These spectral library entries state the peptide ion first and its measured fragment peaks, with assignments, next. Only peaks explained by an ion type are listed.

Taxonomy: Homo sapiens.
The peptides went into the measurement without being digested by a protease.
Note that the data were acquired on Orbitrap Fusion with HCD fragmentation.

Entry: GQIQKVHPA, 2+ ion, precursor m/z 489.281
84.080 (16) <imm(K-NH3)>
86.096 (32) <imm(L/I)>
101.071 (12) <imm(Q)>
110.071 (60) <imm(H)>
169.061 (37) <b2-NH3>
186.087 (70) <b2>
187.108 (100) <y2>
299.172 (14) <b3>
324.167 (23) <y3>
493.289 (10) <QKVH internal>
551.332 (15) <y5>
654.397 (10) <b6>
679.390 (17) <y6>
763.458 (16) <a7>
791.455 (36) <b7>
792.471 (31) <y7>
Estimated confidence: 0.99

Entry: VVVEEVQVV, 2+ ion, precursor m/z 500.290
84.044 (43) <imm(E-H2O)>
101.071 (31) <imm(Q)>
102.055 (15) <imm(E)>
118.086 (98) <y1>
171.149 (46) <a2>
199.144 (50) <b2>
201.123 (32) <VE-CO internal>
217.155 (44) <y2>
228.134 (20) <VQ internal>
229.118 (52) <VE internal>
259.093 (13) <EE internal>
298.213 (13) <b3>
328.187 (17) <y3-NH3>
340.150 (12) <VEE-H2O internal>
357.177 (14) <EVQ internal>
358.161 (39) <VEE internal>
427.255 (12) <b4>
457.230 (27) <VVEE internal>
556.298 (45) <b5>
655.367 (33) <b6>
684.357 (21) <y6-H2O>
783.425 (100) <b7>
882.491 (53) <b8>
Estimated confidence: 0.99

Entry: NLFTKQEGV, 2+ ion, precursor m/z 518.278
84.044 (7) <imm(E-H2O)>
84.081 (18) <imm(K-NH3)>
86.096 (53) <imm(L/I)>
87.055 (5) <a1>
118.086 (10) <y1>
120.081 (30) <imm(F)>
175.108 (13) <y2>
200.139 (100) <a2>
228.134 (49) <b2>
230.150 (7) <TK internal>
258.109 (5) <QE internal>
358.208 (4) <TKQ internal>
375.203 (18) <b3>
414.199 (8) <y4-H2O>
432.210 (5) <y4>
505.277 (10) <FTKQ internal>
509.272 (17) <precursor-H2O++>
560.304 (14) <y5>
661.352 (42) <y6>
790.409 (6) <y7-H2O>
808.419 (100) <y7>
861.446 (7) <b7>
Estimated confidence: 0.99